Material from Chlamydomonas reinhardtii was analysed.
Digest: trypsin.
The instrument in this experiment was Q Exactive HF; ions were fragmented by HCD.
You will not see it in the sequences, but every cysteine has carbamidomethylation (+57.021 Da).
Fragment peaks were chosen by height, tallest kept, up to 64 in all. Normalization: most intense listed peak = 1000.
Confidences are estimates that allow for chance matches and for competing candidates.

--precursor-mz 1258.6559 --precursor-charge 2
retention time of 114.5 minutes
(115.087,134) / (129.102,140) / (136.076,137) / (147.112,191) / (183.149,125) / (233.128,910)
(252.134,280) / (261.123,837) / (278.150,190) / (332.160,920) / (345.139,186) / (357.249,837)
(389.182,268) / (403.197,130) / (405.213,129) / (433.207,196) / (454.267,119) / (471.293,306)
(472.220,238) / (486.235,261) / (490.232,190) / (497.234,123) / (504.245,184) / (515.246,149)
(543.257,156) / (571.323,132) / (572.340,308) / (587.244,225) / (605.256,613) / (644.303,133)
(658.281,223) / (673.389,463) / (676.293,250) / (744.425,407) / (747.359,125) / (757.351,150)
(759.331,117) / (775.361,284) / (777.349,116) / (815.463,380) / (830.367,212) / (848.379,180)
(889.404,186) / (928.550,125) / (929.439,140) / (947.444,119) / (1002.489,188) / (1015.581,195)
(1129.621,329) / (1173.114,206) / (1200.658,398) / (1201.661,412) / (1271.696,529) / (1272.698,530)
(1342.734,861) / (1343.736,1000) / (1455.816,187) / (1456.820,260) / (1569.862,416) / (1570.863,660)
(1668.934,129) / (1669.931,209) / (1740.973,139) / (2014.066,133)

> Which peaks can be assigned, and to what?
147.112: y1+
357.249: y3+
471.293: y4+
572.340: y5+
673.389: y6+
744.425: y7+
815.463: y8+
928.550: y9+
1015.581: y10+
1129.621: y11+
1200.658: y12+
1271.696: y13+
1342.734: y14+
1455.816: y15+
1569.862: y16+
1668.934: y17+
433.207: b4+
504.245: b5+
777.349: b8+
848.379: b9+
947.444: b10+
129.102: y1-H2O+
454.267: y4-NH3+
252.134: b3-H2O+
486.235: b5-H2O+
543.257: b6-H2O+
644.303: b7-H2O+
759.331: b8-H2O+
830.367: b9-H2O+
929.439: b10-H2O+
405.213: a4+
233.128: int(PY-CO)
261.123: int(PY)
332.160: int(PYA)
345.139: int(AGTD)
389.182: int(PYAG)
490.232: int(PYAGT)
605.256: int(PYAGTD)
136.076: Y immonium
1201.661: y12+ M+1
1272.698: y13+ M+1
1343.736: y14+ M+1
1456.820: y15+ M+1
1570.863: y16+ M+1
1669.931: y17+ M+1

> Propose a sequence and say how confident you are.
- ATPYAGTDAVNIAAANSLAATTNPLK [0.99]

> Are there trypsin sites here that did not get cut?
None were missed.

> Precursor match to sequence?
The calculated m/z comes out at 1258.6532, for an error of +2.2 ppm.

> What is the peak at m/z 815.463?
Ion y8+ is the peak at m/z 815.463: the last 8 residues (AATTNPLK), charge 1+.

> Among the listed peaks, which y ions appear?
y1, y3, y4, y5, y6, y7, y8, y9, y10, y11, y12, y13, y14, y15, y16 and y17.